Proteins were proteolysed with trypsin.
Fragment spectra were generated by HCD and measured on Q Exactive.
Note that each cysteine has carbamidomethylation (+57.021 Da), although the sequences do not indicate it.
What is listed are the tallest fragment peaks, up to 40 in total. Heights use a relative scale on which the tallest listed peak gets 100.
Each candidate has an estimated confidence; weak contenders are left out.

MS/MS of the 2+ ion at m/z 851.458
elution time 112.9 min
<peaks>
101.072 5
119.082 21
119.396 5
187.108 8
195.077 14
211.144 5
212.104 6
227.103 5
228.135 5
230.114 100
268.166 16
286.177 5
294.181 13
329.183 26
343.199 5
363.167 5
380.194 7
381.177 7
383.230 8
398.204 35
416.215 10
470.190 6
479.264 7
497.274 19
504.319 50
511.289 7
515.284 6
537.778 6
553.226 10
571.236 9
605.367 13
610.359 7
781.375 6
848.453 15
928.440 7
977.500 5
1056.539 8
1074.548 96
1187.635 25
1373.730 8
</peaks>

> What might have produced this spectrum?
#1 TQVSVLPEGGETPLFK - confident

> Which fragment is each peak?
imm(Q) = 101.072, internal-VS = 187.108, internal-LP = 211.144, b2-H2O = 212.104, internal-PE = 227.103, internal-QV = 228.135, b2 = 230.114, internal-VSV-H2O = 268.166, internal-VSV = 286.177, y2 = 294.181, b3 = 329.183, b4-H2O = 398.204, b4 = 416.215, internal-PEGGE = 470.190, b5-H2O = 497.274, y4 = 504.319, b5 = 515.284, y10^2 = 537.778, internal-PEGGET = 571.236, y5 = 605.367, b6-H2O = 610.359, y8 = 848.453, y9 = 977.500, y10-H2O = 1056.539, y10 = 1074.548, y11 = 1187.635, y13 = 1373.730

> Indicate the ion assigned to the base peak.
The annotation at m/z 230.114 is b2, which stands for the first 2 residues (TQ), charge 1+.

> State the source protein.
Gelsolin (GSN, P06396), residues 375 to 390 (other genes whose proteins hold it: 1).

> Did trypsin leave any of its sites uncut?
Missed sites: 0.

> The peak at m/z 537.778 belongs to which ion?
The peak at m/z 537.778 comes from y10^2, that is, the last 10 residues (PEGGETPLFK), charge 2+.